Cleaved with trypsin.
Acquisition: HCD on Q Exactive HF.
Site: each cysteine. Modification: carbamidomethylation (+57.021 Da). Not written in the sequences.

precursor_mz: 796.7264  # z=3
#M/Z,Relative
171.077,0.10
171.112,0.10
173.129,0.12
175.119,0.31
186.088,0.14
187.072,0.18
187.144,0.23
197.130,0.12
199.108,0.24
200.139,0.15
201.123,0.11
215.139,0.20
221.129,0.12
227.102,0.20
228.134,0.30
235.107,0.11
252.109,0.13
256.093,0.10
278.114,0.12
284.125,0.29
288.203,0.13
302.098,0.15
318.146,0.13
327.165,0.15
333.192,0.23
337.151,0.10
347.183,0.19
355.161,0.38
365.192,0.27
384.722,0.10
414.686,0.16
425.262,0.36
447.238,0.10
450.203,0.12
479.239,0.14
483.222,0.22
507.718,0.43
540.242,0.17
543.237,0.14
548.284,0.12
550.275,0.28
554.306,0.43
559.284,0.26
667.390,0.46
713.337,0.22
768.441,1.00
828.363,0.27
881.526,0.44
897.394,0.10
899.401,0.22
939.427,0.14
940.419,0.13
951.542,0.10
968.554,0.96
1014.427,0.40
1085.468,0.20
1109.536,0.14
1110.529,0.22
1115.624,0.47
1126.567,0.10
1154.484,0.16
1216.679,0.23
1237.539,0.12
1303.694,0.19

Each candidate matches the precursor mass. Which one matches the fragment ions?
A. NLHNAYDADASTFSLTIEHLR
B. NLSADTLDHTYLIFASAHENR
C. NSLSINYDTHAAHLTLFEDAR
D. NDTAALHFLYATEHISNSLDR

A, namely NLHNAYDADASTFSLTIEHLR. The counts of b and y ions that match are 25 for A, 3 for B, 1 for C and 1 for D.

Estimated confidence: 99%
Ion assignments: 175.119 is y1 | 288.203 is y2 | 425.262 is y3 | 554.306 is y4 | 667.390 is y5 | 768.441 is y6 | 384.722 is y6(2+) | 881.526 is y7 | 968.554 is y8 | 1115.624 is y9 | 1216.679 is y10 | 1303.694 is y11 | 228.134 is b2 | 365.192 is b3 | 479.239 is b4 | 550.275 is b5 | 713.337 is b6 | 828.363 is b7 | 414.686 is b7(2+) | 899.401 is b8 | 450.203 is b8(2+) | 1014.427 is b9 | 507.718 is b9(2+) | 1085.468 is b10 | 543.237 is b10(2+) | 347.183 is b3-H2O | 1154.484 is b11-H2O | 200.139 is a2 | 173.129 is internal SL-CO | 186.088 is internal NA | 187.072 is internal DA | 187.144 is internal LT-CO | 197.130 is internal LT-H2O | 201.123 is internal SL | 215.139 is internal LT | 235.107 is internal AY | 252.109 is internal HN | 302.098 is internal DAD